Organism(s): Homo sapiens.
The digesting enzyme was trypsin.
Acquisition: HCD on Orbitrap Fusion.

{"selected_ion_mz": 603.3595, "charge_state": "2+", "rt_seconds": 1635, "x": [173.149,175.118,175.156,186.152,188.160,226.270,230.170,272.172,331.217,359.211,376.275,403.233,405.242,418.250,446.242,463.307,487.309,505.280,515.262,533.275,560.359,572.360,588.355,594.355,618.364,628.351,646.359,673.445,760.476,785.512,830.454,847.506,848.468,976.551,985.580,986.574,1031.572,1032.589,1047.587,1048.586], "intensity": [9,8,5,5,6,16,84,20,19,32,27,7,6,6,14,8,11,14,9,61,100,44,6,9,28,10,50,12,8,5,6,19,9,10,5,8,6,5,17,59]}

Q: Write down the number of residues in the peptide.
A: Peptide length = 7 residues.

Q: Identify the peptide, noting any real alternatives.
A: (tmt)-ESSLPSK(tmt)
Confidence in the match: 99%
Lower-ranked matches: n/a

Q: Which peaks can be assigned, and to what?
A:
- 560.359: y3
- 230.170: cleaved tag
- 533.275: b3
- 646.359: b4
- 359.211: b1
- 618.364: a4
- 376.275: y1
- 847.506: y6
- 331.217: a1
- 446.242: b2
- 505.280: a3
- 673.445: y4
- 628.351: b4-H2O
- 594.355: parent-H2O++
- 515.262: b3-H2O
- 463.307: y2
- 760.476: y5
- 418.250: a2

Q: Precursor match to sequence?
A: Taking 603.3607 as the calculated m/z, the error equals -2.0 ppm.

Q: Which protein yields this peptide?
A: Erlin-1 (ERLIN1, O75477), residues 324 to 330.